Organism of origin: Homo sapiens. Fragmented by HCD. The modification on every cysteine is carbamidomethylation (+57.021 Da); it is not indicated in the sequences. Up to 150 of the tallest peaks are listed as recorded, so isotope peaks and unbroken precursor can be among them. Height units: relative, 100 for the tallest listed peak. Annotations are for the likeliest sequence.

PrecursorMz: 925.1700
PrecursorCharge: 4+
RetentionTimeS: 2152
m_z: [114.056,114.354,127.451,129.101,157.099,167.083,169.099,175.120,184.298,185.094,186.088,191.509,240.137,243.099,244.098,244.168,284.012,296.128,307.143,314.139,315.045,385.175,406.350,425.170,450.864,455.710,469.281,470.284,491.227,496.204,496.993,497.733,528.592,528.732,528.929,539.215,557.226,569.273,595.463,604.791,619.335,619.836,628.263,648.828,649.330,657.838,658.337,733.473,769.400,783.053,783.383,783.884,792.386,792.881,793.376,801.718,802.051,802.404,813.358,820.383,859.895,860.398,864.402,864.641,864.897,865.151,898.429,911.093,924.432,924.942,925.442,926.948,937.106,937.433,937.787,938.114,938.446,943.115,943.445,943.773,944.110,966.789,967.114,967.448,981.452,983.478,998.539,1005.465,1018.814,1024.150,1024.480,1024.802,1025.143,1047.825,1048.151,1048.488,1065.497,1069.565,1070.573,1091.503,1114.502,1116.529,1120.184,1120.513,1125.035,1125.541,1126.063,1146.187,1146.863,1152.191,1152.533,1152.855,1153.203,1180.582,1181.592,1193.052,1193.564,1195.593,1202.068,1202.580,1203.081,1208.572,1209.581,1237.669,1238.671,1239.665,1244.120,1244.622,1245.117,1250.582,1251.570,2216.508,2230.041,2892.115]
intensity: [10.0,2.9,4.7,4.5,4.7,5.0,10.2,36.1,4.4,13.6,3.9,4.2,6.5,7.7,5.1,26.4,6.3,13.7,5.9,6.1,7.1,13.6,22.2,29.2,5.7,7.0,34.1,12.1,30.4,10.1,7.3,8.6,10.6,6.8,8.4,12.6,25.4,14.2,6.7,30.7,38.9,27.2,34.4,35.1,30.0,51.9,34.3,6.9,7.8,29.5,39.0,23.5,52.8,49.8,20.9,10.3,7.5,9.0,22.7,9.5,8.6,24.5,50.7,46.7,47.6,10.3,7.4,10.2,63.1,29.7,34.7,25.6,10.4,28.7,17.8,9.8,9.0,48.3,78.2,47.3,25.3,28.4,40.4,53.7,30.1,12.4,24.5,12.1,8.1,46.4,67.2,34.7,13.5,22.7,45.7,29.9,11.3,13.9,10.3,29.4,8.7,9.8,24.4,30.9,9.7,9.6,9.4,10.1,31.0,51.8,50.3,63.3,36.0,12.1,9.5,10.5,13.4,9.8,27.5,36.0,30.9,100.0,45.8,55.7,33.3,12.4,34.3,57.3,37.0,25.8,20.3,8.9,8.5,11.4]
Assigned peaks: 175.120 [y1+ +R], 657.838 [y11++], 792.386 [y14++ +GPD], 528.592 [y14+++], 898.429 [y16++ +PD], 926.948 [y17++ +G], 983.478 [y18++ +L], 1125.035 [y21++ +PGE], 1202.068 [y23++ +GP], 801.718 [y23+++], 943.115 [y27+++], 966.789 [y28+++ +A], 1024.150 [y30+++ +GD], 1047.825 [y31+++ +A], 1152.191 [y34+++ +PSE], 864.402 [y34++++], 244.098 [b2+ +[Carbamyl]-AE], 557.226 [b5+ +PSE], 628.263 [b6+ +A], 648.828 [y11-H2O++], 1116.529 [y21-NH3++], 1193.052 [y23-H2O++], 1250.582 [y24-H2O++], 539.215 [b5-H2O+], 296.128 [internal EPS-H2O], 314.139 [internal EPS], 385.175 [internal PSEA], 425.170 [internal PPDD], 528.929 [y14+++ 13C], 649.330 [y11-H2O++ 13C], 658.337 [y11++ 13C], 792.881 [y14++ 13C], 793.376 [y14++ 13C2], 802.051 [y23+++ 13C], 943.445 [y27+++ 13C], 943.773 [y27+++ 13C2], 944.110 [y27+++ 13C3], 1024.480 [y30+++ 13C], 1048.151 [y31+++ 13C], 1048.488 [y31+++ 13C2], 1125.541 [y21++ 13C], 1152.533 [y34+++ 13C], 1193.564 [y23-H2O++ 13C]
Match: [Carbamyl]-AEPSEAGDAPPDDGPPGELGPDGPDGPEEKGRDRDR
How sure: 0.90
Other contenders: none
Molecular formula: C150H229N47O63 | Precursor error: +9.4 ppm | Bond coverage: 13 of 35 | Protein: U1 small nuclear ribonucleoprotein 70 kDa (SNRNP70, P08621) | Residues: 317-352 | Species: Homo sapiens | Neutral mass: 3696.651 Da